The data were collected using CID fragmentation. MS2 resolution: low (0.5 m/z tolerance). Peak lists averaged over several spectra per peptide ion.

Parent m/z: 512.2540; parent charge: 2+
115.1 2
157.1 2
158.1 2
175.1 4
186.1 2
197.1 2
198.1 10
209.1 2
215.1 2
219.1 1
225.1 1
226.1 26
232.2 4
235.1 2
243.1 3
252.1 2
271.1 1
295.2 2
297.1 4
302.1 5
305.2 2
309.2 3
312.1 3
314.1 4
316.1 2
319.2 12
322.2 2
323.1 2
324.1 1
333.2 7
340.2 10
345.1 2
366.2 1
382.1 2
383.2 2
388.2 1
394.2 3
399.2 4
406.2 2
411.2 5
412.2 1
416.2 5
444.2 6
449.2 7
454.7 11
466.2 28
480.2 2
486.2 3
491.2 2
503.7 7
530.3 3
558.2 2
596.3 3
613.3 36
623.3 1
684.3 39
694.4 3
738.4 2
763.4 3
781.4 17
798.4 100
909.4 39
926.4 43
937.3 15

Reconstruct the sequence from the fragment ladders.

Given a precursor m/z of 512.2540 and a charge of 2+, the neutral mass equals 1022.493 Da.

y-ion series, C-terminus onward, starting at 19.018 (water plus a proton):
y1 175.1: +156.1 = R
y2 232.2: +57.1 = G
y3 319.2: +87.0 = S
y4 466.2: +147.0 = F
y5 613.3: +147.1 = F
y6 684.3: +71.0 = A
y7 798.4: +114.1 = N
y8 926.4: +128.0 = K/Q
Between the last y ion and the whole peptide (MH+): 97.1 = P

For the b series, read from the N-terminus and start from a proton (1.007):
b2 226.1: +225.1 = tentatively K/Q + P, order unknown
b3 340.2: +114.1 = N
b4 411.2: +71.0 = A

PQNAFFSGR, calculated mass 1022.493 Da, is the peptide that was matched. The ladders do not distinguish K from Q.

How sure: secure
Fragment matches:
175.1 y1
198.1 a2
215.1 y2-NH3
226.1 b2
232.2 y2
302.1 y3-NH3
312.1 a3
319.2 y3
340.2 b3
383.2 a4
394.2 b4-NH3
411.2 b4
412.2 b4 iso1
449.2 y4-NH3
454.7 y8-H2O++
466.2 y4
530.3 a5
596.3 y5-NH3
613.3 y5
684.3 y6
781.4 y7-NH3
798.4 y7
909.4 y8-NH3
926.4 y8